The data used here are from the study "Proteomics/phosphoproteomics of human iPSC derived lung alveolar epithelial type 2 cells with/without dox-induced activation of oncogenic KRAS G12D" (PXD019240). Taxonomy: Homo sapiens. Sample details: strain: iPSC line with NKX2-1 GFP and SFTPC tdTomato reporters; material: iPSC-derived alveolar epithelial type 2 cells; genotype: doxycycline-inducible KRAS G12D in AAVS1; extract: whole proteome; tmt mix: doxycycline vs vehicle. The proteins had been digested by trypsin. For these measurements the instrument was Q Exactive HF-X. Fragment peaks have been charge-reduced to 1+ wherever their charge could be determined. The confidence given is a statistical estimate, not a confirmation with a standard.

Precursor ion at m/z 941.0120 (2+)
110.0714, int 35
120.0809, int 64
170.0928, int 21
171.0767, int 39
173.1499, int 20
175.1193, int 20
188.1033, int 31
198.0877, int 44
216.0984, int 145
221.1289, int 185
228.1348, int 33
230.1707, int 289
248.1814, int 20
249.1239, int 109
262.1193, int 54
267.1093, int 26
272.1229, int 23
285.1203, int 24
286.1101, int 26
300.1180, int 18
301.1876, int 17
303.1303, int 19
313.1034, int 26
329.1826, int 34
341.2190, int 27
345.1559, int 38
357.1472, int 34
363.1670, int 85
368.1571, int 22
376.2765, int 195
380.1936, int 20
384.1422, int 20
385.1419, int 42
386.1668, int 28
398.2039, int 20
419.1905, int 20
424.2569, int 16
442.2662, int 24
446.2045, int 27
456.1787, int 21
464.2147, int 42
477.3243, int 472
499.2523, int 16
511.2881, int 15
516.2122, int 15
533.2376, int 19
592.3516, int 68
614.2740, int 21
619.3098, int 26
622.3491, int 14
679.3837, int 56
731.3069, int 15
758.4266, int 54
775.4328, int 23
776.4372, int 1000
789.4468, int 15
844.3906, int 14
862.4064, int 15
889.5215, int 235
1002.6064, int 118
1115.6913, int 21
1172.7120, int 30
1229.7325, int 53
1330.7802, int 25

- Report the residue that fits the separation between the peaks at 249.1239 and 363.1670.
  The gap comes to 114.0431. The residue that fits is asparagine (N), residue mass 114.0429.

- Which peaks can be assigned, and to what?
  y5 776.4372, y2 477.3243, intact tag 230.1707, y6 889.5215, y1 376.2765, a2 221.1289, int(NT) 216.0984, y7 1002.6064, b2 249.1239, b3 363.1670, y3 592.3516, F immonium 120.0809, y4 679.3837, y5-18 758.4266, int(FN) 262.1193, y10 1229.7325, int(NT-18) 198.0877, b4 464.2147, b3-18 345.1559, int(TGGL) 329.1826, int(GGL) 228.1348, int(NT-28) 188.1033, y9 1172.7120, int(GGLL) 341.2190, b4-18 446.2045, y11 1330.7802, int(NTS-18) 285.1203, y8 1115.6913, b5-18 533.2376, int(NTS) 303.1303, int(PSD) 300.1180

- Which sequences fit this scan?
  TFNTSTGGLLLPSDTK[TMT6plex]
Est. probability: 0.99
Also possible: none in contention

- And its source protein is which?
  X-ray repair cross-complementing protein 6 (XRCC6, P12956), residues 302 to 317.

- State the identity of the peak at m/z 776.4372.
  The peak at m/z 776.4372 is assigned to y5, which represents the last 5 residues (PSDTK), charge 1+.

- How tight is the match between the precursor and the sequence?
  Calculation gives m/z 941.0120, hence an error of 0.0 ppm.

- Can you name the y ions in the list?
  y1, y2, y3, y4, y5, y6, y7, y8, y9, y10 and y11.